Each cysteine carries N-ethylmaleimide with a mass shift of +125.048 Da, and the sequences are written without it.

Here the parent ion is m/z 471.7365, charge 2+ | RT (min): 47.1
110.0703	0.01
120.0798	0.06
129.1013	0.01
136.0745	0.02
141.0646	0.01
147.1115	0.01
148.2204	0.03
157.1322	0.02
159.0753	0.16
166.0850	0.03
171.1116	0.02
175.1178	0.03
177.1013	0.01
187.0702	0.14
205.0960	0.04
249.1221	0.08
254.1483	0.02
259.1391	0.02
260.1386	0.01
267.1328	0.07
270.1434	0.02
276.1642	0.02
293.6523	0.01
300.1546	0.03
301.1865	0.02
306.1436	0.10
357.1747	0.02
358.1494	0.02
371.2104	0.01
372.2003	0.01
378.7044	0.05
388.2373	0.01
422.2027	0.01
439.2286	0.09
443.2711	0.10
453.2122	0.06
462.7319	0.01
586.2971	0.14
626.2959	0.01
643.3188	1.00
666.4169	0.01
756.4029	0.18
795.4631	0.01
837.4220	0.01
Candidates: {"DAIGFYTR": "99%"}
Modifications: none; Formula: C43H63N11O13; Calculated mass: 941.4607 Da; Error: -2.4 ppm; Intensity explained: 75%; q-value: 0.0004; Measured neutral mass: 941.458 Da; Order taken from the database: D1-A2
Interpreted peaks: 120.08: imm(F); 136.07: imm(Y); 159.08: a2; 171.11: internal IG; 175.12: y1; 177.10: internal GF-CO; 187.07: b2; 205.10: internal GF; 259.14: y2-NH3; 276.16: y2; 293.65: y4 2+; 300.15: b3; 357.17: b4; 378.70: y6 2+; 422.20: y3-NH3; 439.23: y3; 462.73: prec-H2O 2+; 586.30: y4; 626.30: y5-NH3; 643.32: y5; 756.40: y6

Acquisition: The study's record names Yarrowia lipolytica and Rhodotorula toruloides. Conditions of this sample: strain: IFO0880; material: cells; method: label-free data-dependent acquisition, Orbitrap Fusion Lumos. Digestion protease: trypsin. These are HCD spectra.